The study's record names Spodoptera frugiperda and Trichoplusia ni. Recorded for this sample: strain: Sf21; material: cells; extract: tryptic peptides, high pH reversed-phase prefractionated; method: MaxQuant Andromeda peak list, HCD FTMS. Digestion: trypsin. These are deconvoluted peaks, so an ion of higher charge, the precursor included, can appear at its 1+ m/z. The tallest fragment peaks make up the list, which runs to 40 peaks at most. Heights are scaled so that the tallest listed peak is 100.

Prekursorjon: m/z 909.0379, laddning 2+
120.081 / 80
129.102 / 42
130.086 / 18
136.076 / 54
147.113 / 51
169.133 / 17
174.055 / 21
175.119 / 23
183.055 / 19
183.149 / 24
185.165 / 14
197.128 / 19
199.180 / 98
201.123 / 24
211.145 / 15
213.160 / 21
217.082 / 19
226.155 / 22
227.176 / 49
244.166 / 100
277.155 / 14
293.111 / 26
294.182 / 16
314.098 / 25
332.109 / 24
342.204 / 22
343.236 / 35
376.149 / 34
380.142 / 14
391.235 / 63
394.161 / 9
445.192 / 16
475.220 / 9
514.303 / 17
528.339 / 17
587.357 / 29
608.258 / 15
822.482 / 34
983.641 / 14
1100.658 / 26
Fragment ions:
- y(1), 147.113
- y(2), 244.166
- y(3), 343.236
- y(9), 983.641
- b(2), 227.176
- b(3), 342.204
- y(1)-H2O, 129.102
- y(1)-NH3, 130.086
- y(2)-H2O, 226.155
- a(2), 199.180
- int. DSE-H2O, 314.098
- int. DSE, 332.109
- int. LDSE, 445.192
- imm. Y, 136.076
Top hit: ILDSEYLTTLLVIVPK (prob. 0.75)
Neutral mass: 1816.061 Da